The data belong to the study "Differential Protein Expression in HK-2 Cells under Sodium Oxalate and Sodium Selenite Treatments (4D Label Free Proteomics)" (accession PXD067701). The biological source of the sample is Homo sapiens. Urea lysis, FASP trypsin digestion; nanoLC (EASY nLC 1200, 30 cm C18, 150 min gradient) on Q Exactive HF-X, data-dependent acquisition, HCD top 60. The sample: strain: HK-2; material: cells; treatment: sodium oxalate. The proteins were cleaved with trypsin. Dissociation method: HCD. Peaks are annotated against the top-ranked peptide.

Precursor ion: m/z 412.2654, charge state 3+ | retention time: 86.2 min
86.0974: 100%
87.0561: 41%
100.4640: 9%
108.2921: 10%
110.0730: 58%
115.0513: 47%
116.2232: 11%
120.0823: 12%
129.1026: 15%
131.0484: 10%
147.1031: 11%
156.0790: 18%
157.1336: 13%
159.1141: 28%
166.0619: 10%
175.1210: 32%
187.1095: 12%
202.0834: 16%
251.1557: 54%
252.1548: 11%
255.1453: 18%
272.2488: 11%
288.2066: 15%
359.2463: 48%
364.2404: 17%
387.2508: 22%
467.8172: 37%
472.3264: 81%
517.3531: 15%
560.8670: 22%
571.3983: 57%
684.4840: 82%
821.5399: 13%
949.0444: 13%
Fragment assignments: 175.12: y1 +R | 288.21: y2 +L | 359.25: y3 +A | 472.33: y4 +L | 571.40: y5 +V | 684.48: y6 +L | 821.54: y7 +H | 467.82: y8++ +L | 517.35: y9++ +V | 560.87: y10++ +S | 115.05: b2 +GG | 202.08: b3 +S | 87.06: a2 | 159.11: int(SV-CO) | 187.11: int(SV) | 364.24: int(LHL) | 86.10: imm. L/I | 110.07: imm. H
Peptide candidates:
1. GGSVLHLVLALR - 0.99
Precursor error: +15.1 ppm
Explained intensity: 75%
Bond coverage: 10 of 11
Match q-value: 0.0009
Protein: Ubiquitin-like protein NEDD8 (NEDD8, Q15843)
Position in protein: 63-74
Species: Homo sapiens
Order not fixed by the main ion series: none